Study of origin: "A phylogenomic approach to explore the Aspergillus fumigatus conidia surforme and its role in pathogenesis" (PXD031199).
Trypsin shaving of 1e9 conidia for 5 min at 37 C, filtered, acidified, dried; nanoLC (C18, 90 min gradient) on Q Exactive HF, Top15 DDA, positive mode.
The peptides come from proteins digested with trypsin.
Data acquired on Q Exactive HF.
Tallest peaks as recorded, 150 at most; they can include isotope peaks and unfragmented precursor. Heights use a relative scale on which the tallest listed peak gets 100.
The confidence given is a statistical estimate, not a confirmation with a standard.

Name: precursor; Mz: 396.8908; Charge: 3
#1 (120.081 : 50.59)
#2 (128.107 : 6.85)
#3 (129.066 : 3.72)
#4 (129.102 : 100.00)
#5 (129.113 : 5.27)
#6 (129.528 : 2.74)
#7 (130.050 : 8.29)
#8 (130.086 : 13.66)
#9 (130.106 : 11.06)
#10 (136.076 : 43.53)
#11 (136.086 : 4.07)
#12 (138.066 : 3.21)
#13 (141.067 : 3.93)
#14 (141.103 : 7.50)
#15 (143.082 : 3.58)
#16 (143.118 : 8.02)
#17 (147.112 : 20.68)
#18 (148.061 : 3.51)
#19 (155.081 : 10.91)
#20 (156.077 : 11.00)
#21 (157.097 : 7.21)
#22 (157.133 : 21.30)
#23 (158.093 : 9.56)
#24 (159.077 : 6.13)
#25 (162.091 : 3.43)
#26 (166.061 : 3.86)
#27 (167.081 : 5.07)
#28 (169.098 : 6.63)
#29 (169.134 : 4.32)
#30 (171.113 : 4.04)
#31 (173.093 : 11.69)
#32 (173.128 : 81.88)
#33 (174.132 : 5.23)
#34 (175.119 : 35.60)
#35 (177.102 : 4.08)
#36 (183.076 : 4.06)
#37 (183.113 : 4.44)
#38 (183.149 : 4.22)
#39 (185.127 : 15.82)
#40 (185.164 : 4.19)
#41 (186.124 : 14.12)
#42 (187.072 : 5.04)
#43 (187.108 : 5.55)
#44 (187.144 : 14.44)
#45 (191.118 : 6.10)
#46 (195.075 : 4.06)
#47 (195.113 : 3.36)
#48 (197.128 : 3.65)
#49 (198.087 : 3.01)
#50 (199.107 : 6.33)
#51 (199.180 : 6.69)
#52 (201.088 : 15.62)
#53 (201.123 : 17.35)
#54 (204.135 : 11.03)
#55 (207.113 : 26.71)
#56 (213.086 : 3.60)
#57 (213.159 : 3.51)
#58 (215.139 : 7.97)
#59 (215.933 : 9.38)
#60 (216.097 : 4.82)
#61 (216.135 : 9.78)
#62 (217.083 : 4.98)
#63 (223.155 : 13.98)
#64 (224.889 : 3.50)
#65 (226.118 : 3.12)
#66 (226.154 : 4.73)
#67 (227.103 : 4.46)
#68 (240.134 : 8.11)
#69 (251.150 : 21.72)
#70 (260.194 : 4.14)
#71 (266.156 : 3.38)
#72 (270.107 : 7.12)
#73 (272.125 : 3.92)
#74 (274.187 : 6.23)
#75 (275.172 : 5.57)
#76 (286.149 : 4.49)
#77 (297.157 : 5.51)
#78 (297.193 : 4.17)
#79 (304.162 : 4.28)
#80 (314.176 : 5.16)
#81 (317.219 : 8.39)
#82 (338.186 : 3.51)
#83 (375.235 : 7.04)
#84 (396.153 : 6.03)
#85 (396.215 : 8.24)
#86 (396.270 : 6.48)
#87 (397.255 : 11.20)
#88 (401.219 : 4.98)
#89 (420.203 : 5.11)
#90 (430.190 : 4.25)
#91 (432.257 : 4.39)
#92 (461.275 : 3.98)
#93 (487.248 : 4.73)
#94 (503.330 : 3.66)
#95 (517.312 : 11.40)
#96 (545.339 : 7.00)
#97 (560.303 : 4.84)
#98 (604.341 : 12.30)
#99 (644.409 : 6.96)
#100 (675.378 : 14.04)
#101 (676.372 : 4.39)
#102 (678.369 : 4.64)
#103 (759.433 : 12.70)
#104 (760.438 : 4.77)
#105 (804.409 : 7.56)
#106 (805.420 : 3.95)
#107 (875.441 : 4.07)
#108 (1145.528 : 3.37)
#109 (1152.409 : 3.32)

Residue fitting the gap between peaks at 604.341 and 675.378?
Between the peaks lies a gap of 71.037, matching alanine (A), for which the residue mass is 71.037.

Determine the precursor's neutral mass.
1187.651 Da, from (m/z − 1.00728) × 3.

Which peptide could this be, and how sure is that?
1. TVLAEASGGKAGK 99%

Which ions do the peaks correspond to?
- 129.10: y1-H2O
- 130.09: y1-NH3
- 147.11: y1
- 173.13: a2
- 174.13: a2 M+1
- 183.11: b2-H2O
- 186.12: y2-H2O
- 187.11: y2-NH3
- 198.09: ASG-H2O internal
- 201.12: b2
- 204.14: y2
- 216.10: ASG internal
- 272.13: AEA internal
- 275.17: y3
- 338.19: y8++
- 517.31: y6
- 604.34: y7
- 675.38: y8
- 804.41: y9
- 875.44: y10